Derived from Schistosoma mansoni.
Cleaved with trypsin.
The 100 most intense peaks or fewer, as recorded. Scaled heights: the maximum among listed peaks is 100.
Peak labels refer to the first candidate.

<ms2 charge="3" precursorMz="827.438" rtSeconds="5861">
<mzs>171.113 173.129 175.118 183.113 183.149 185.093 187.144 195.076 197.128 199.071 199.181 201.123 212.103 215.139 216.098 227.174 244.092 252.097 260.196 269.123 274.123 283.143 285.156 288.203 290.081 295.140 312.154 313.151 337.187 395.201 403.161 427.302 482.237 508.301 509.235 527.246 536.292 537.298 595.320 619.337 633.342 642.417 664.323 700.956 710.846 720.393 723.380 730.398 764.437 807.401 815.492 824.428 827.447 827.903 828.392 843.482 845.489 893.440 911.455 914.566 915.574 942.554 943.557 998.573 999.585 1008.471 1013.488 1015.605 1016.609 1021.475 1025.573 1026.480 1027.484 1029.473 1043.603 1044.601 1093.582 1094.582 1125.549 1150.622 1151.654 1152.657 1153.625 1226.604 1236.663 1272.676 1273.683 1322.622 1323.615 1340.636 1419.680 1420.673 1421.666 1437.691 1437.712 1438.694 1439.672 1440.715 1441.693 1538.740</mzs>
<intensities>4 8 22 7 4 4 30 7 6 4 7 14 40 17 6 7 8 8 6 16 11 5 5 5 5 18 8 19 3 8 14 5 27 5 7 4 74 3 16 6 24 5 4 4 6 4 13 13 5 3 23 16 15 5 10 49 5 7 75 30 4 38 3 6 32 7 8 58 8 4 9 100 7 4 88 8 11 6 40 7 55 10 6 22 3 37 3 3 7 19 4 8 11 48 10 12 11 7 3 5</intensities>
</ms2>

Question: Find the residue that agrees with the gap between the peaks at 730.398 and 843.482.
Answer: With a residue mass of 113.084, leucine or isoleucine (L/I) matches the gap of 113.084.

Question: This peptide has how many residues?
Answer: 23 residues in total.

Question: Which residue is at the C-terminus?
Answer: Residue: arginine (R).

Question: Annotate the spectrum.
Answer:
  175.118 y1 +R
  395.201 y3 +GY
  482.237 y4 +S
  595.320 y5 +I
  723.380 y6 +Q
  824.428 y7 +T
  911.455 y8 +S
  1026.480 y9 +D
  1125.549 y10 +V
  1226.604 y11 +T
  1340.636 y12 +N
  1437.691 y13 +P
  1538.740 y14 +T
  536.292 b5
  633.342 b6 +P
  730.398 b7 +P
  843.482 b8 +I
  942.554 b9 +V
  1043.603 b10 +T
  807.401 y7-NH3
  893.440 y8-H2O
  1008.471 y9-H2O
  1322.622 y12-H2O
  1323.615 y12-NH3
  1419.680 y13-H2O
  1420.673 y13-NH3
  710.846 y13-NH3^2+
  1025.573 b10-H2O
  1236.663 b12-H2O
  619.337 b12-NH3^2+
  508.301 a5
  815.492 a8
  1015.605 a10
  173.129 VT-CO internal
  183.113 VT-H2O internal
  201.123 VT internal
  212.103 PN internal
  216.098 NT internal
  295.140 TPN-H2O internal
  313.151 TPN internal
  527.246 PNTVD internal
  537.298 b5 iso1
  943.557 b9 iso1
  1016.609 a10 iso1
  1027.484 y9 iso1
  1044.601 b10 iso1
  1421.666 y13-NH3 iso1
  1438.694 y13 iso1

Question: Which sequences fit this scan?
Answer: RPAPNPPIVTPNTVDSTQISGYR
Est. probability: 0.99
Runners-up: none found

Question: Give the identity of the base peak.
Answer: The peak at m/z 1026.480 is y9: the last 9 residues (DSTQISGYR), charge 1+.